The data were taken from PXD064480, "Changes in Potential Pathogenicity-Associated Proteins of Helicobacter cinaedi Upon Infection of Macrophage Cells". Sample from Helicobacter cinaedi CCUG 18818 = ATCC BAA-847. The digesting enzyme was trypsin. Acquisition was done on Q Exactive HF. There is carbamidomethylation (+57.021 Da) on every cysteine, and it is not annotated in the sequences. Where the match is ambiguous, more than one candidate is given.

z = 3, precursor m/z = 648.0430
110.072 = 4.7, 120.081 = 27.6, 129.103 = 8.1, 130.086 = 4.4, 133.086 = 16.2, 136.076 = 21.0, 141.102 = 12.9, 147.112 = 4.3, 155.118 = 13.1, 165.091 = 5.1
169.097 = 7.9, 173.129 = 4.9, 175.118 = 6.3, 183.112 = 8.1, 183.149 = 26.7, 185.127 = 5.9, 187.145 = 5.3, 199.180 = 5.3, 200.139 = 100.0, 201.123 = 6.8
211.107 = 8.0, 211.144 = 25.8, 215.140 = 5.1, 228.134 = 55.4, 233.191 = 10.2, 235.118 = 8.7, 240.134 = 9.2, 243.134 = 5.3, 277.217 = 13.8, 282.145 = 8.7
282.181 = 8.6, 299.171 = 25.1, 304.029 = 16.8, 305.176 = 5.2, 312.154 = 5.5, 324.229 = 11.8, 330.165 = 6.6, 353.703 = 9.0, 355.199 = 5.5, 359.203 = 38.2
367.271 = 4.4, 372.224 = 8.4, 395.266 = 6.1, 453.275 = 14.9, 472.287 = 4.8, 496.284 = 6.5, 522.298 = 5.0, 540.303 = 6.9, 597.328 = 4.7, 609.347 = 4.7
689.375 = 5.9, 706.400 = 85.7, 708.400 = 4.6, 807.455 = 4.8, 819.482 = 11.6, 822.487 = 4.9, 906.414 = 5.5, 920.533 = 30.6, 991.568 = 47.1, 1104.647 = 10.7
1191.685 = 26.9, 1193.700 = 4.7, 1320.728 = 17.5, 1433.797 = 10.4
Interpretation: NIAPLLESIATLPHIPSR
Assignment confidence: high, 99%
Modifications: none; Calculated mass: 1941.1047 Da; Share of listed intensity explained: 76%; Backbone bonds with an ion: 14 of 17; Organism: Helicobacter cinaedi; Neutral mass: 1941.107 Da; Residues whose order the peaks leave open: N1-I2, P4-L5, P16-S17
Fragment assignments:
110.07 → immonium H
141.10 → internal AP-CO
169.10 → internal AP
173.13 → internal SI-CO
175.12 → y1
183.11 → internal SI-H2O
183.15 → internal PL-CO
185.13 → internal IA
187.15 → internal TL-CO
200.14 → a2
201.12 → internal SI
211.11 → b2-NH3
211.14 → internal PL
215.14 → internal TL
228.13 → b2
235.12 → internal PH
243.13 → internal LE
282.15 → b3-NH3
282.18 → internal IAP
299.17 → b3
305.18 → y5 2+
312.15 → internal LES-H2O
324.23 → internal PLL
330.17 → internal LES
353.70 → y6 2+
359.20 → y3
395.27 → internal IAPL
472.29 → y4
496.28 → y9 2+
540.30 → internal PLLES
609.35 → y5
689.38 → y6-NH3
706.40 → y6
708.40 → y13-H2O 2+
819.48 → y7
920.53 → y8
991.57 → y9
1104.65 → y10
1191.69 → y11
1320.73 → y12
1433.80 → y13